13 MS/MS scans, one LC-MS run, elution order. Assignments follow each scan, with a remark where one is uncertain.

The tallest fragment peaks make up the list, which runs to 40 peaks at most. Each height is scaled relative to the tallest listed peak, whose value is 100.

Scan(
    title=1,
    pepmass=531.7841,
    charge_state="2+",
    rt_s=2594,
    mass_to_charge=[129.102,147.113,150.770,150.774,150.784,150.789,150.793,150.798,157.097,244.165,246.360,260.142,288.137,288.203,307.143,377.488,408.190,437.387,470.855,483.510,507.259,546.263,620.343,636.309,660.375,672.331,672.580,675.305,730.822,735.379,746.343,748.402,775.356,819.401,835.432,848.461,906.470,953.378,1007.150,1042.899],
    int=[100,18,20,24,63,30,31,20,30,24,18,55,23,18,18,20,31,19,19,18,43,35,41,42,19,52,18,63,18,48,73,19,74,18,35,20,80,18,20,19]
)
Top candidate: GVAEALSM[+15.9949]LR
Probability: 0.90
Mods: oxidation on M8
Precursor mass error: -0.3 ppm
Fragment annotation:
y2 +LR	288.203
y7	835.432
y8 +A	906.470
b2 +GV	157.097
a2	129.102
Probably mixed in: AQAHVEVLAEDQQR/3 at m/z 531.94, with y4 546.263, b6 636.309, y5 675.305, b7 735.379, y6 746.343, b8 848.461

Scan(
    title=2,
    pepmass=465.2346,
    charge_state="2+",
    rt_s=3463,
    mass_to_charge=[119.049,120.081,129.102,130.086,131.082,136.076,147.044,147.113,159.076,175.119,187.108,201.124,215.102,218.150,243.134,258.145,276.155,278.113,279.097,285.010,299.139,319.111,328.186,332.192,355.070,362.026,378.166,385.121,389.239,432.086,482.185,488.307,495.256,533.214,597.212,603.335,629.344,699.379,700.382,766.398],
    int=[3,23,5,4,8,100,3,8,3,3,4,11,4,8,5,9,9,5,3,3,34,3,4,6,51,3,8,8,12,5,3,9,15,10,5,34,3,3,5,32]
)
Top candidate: YYDVLEK
Probability: 0.99
Mods: none
Precursor mass error: +0.5 ppm
Fragment annotation:
y1 +K	147.113
y2 +E	276.155
y3 +L	389.239
y4 +V	488.307
y5 +D	603.335
y6 +Y	766.398
y1-H2O	129.102
y1-NH3	130.086
y2-H2O	258.145
a2	299.139
internal-DV-CO	187.108
internal-DV	215.102
internal-LE	243.134
internal-YD	279.097
internal-DVL	328.186
internal-YDV	378.166
Y immonium	136.076

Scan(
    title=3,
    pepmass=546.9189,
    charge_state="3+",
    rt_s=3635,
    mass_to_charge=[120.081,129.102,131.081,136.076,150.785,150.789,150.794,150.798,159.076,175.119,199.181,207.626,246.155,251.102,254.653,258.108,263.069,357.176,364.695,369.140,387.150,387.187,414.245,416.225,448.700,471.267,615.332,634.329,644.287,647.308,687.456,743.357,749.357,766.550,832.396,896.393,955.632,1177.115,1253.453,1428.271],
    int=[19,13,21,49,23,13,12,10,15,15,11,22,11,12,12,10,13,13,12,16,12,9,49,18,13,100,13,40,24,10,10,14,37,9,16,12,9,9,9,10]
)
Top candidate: SAVEQEVM[+15.9949]DYGPAAR
Probability: 0.99
Mods: oxidation on M8
Precursor mass error: -0.4 ppm
Fragment annotation:
y1 +R	175.119
y2 +A	246.155
y4 +PA	414.245
y4²⁺	207.626
y5 +G	471.267
y6 +Y	634.329
y7 +D	749.357
y8 +M[+15.9949]	896.393
y8²⁺	448.700
b2 +SA	159.076
b4 +VE	387.187
b6 +QE	644.287
b7 +V	743.357
y8-CH4SO	832.396
a2	131.081
internal-EQ	258.108
internal-M[+15.9949]D	263.069
internal-VEQ	357.176
internal-EQE-H2O	369.140
internal-EQE	387.150
Y immonium	136.076

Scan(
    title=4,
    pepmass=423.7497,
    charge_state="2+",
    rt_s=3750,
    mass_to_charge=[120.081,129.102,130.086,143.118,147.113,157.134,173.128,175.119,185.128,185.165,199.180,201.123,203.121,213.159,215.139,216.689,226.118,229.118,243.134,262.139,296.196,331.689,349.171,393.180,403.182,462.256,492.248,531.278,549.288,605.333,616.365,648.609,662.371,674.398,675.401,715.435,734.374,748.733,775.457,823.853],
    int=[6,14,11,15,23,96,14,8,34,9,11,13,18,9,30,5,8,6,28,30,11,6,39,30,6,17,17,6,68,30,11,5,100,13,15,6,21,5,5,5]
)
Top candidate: ALISLSDK
Probability: 0.99
Mods: none
Precursor mass error: -1.2 ppm
Fragment annotation:
y1 +K	147.113
y2 +D	262.139
y3 +S	349.171
y4 +L	462.256
y5 +S	549.288
y6 +I	662.371
y6²⁺	331.689
y7 +L	775.457
b2 +AL	185.128
y1-H2O	129.102
y1-NH3	130.086
y5-H2O	531.278
a2	157.134
internal-IS-CO	173.128
internal-IS	201.123
internal-SLSD	403.182

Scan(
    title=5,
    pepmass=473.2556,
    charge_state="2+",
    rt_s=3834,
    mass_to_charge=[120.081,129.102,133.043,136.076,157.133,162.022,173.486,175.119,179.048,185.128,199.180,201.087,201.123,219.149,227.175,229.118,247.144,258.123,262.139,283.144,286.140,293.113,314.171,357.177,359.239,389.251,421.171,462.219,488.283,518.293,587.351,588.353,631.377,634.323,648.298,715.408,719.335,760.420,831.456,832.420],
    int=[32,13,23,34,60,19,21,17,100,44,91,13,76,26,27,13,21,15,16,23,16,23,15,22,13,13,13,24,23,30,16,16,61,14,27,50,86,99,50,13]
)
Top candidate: LIAWAEDK
Probability: 0.99
Mods: none
Precursor mass error: -0.1 ppm
Fragment annotation:
y2 +DK	262.139
y4 +AE	462.219
y5 +W	648.298
y6 +A	719.335
y7 +I	832.420
b2 +LI	227.175
y1-H2O	129.102
a2	199.180

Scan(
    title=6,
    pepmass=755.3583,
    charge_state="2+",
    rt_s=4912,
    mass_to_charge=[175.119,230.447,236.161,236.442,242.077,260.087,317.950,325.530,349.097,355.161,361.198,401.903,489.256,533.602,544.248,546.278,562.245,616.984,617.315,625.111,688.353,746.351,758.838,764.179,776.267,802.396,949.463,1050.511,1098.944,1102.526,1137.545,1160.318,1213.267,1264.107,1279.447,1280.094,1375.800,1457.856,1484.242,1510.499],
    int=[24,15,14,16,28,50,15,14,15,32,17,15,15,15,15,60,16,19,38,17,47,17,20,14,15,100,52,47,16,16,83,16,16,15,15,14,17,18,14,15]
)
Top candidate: DGSLSTFNAAGGAWR
Probability: 0.99
Mods: none
Precursor mass error: +0.8 ppm
Fragment annotation:
y1 +R	175.119
y2 +W	361.198
y4 +GA	489.256
y5 +G	546.278
y6 +A	617.315
y7 +A	688.353
y8 +N	802.396
y9 +F	949.463
y10 +T	1050.511
y11 +S	1137.545
b3 +DGS	260.087
b3-H2O	242.077
b4-H2O	355.161
parent-H2O²⁺	746.351

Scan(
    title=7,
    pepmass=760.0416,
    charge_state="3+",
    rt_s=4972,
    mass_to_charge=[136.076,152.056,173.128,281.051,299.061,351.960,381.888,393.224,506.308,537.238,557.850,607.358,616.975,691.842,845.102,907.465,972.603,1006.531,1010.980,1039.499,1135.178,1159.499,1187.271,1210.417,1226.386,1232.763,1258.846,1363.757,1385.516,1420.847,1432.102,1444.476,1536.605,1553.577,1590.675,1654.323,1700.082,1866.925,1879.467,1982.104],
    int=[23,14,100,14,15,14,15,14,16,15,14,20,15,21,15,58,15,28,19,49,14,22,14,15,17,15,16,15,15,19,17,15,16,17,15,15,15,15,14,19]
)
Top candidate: SIGYAESHDQALVGDQTIAFR
Probability: 0.90
Mods: none
Precursor mass error: +0.2 ppm
Fragment annotation:
y3 +AFR	393.224
y4 +I	506.308
y5 +T	607.358
y8 +GDQ	907.465
y9 +V	1006.531
y18²⁺	1010.980
y19²⁺ +G	1039.499
b11	1159.499
a2	173.128
Y immonium	136.076

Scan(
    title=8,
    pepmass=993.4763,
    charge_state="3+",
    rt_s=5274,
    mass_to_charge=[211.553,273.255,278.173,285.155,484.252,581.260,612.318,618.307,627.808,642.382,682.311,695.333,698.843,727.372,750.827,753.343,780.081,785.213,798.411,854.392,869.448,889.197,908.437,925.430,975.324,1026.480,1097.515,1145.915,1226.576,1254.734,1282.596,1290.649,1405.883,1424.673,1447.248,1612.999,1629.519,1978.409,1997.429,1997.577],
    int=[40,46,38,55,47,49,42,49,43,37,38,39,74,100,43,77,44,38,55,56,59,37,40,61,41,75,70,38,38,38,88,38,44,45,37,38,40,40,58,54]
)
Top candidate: AAAAQATAAAAGAQEAASAAAGQATATATDAM[+15.9949]TK
Probability: 0.90
Mods: oxidation on M32
Precursor mass error: +0.8 ppm
Fragment annotation:
y5	581.260
y6 +T	682.311
y7 +A	753.343
y8 +T	854.392
y9 +A	925.430
y10 +T	1026.480
y11 +A	1097.515
y13 +GQ	1282.596
y15 +AA	1424.673
b4	285.155
b6 +QA	484.252
b9 +TAA	727.372
b10 +A	798.411
b11 +A	869.448
y6-CH4SO	618.307

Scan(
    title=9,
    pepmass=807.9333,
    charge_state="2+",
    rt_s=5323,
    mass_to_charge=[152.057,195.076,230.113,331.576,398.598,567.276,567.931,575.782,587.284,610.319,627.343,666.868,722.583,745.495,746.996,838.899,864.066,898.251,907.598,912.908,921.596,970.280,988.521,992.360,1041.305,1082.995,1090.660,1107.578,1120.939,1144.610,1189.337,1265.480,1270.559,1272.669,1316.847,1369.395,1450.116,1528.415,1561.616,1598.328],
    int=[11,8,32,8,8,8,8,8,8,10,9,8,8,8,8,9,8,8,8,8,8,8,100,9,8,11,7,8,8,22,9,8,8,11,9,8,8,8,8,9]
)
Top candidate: TQLQGVPNNVEFLR
Probability: 0.90
Mods: none
Precursor mass error: -0.3 ppm
Fragment annotation:
y8	988.521
y10 +GV	1144.610
y11 +Q	1272.669
b2 +TQ	230.113
b6	627.343
b6-NH3	610.319

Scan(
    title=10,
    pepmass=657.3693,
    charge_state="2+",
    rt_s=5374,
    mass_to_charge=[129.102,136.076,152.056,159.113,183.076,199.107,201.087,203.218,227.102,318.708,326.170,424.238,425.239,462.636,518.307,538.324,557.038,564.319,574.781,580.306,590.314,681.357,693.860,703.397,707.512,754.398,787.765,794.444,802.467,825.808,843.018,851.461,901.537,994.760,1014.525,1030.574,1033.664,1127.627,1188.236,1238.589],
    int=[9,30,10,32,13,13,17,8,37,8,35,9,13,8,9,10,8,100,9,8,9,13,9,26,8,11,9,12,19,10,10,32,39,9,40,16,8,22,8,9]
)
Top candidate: SVPEVVLDTINK
Probability: 0.99
Mods: none
Precursor mass error: +0.2 ppm
Fragment annotation:
y5	590.314
y6 +L	703.397
y7 +V	802.467
y8 +V	901.537
y9 +E	1030.574
y10 +P	1127.627
y10²⁺	564.319
y1-H2O	129.102
a2	159.113
internal-VPE	326.170
internal-VPEV	425.239
internal-PEVVL	538.324

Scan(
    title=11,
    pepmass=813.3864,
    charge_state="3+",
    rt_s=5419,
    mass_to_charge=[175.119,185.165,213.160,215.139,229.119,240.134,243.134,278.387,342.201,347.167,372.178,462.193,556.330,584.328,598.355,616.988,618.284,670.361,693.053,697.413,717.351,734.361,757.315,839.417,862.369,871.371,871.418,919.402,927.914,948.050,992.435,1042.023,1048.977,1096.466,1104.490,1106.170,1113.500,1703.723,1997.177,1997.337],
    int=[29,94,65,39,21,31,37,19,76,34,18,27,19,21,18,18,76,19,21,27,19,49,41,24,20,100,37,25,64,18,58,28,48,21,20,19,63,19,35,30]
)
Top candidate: IVELEILDSDNDNNHVGVDGDR
Probability: 0.99
Mods: none
Precursor mass error: +0.7 ppm
Fragment annotation:
y1 +R	175.119
y3 +GD	347.167
y4 +D	462.193
y6 +GV	618.284
y7 +V	717.351
y14²⁺	757.315
y16²⁺ +LD	871.371
y17²⁺ +I	927.914
y18²⁺ +E	992.435
y19²⁺ +L	1048.977
y20²⁺ +E	1113.500
b2 +IV	213.160
b3 +E	342.201
b5 +LE	584.328
b6 +I	697.413
y16-H2O²⁺	862.369
y17-NH3²⁺	919.402
y20-H2O²⁺	1104.490
a2	185.165
a5	556.330
internal-EL-CO	215.139
internal-VE	229.119
internal-EL	243.134
internal-ELE	372.178

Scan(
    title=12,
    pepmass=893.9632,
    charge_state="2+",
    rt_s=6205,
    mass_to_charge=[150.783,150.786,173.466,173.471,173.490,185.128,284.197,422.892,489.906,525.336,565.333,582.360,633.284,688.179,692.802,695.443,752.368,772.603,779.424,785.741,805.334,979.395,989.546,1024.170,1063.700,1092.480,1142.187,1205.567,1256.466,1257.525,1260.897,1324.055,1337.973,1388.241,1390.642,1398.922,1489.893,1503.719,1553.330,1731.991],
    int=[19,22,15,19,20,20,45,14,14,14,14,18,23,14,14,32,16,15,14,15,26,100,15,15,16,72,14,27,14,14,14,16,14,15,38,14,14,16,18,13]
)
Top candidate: LLGILGQHNGDHEVER
Probability: 0.60
Fragment annotation:
y9	1092.480
y12 +LGQ	1390.642
y13 +I	1503.719
y13²⁺	752.368
b3 +LLG	284.197
b7	695.443

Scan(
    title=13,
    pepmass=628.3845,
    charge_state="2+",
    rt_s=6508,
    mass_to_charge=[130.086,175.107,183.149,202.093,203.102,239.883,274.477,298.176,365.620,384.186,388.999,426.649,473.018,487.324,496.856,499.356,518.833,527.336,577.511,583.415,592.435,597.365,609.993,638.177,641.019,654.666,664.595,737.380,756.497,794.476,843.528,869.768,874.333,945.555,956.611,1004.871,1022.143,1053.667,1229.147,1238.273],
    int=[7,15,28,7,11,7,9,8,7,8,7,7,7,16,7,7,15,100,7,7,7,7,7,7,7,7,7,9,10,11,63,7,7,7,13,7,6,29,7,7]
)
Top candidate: TTPLSGLVGAVIK
Probability: 0.90
Mods: none
Precursor mass error: -0.2 ppm
Fragment annotation:
y5	487.324
y8 +GLV	756.497
y9 +S	843.528
y10 +L	956.611
y11 +P	1053.667
y11²⁺	527.336
b2 +TT	203.102
y1-NH3	130.086
a2	175.107
internal-PLS	298.176

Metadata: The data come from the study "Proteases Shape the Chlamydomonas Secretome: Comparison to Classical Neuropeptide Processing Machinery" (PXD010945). Species: Chlamydomonas reinhardtii. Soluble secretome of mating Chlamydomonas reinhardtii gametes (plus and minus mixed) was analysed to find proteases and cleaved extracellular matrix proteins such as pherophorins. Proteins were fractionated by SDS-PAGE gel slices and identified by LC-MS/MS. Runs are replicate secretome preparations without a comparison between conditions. Experimental condition: material: soluble secretome of mating gametes; extract: SDS-PAGE gel slice, tryptic digest. Cleaved with trypsin. The data come from Orbitrap Fusion.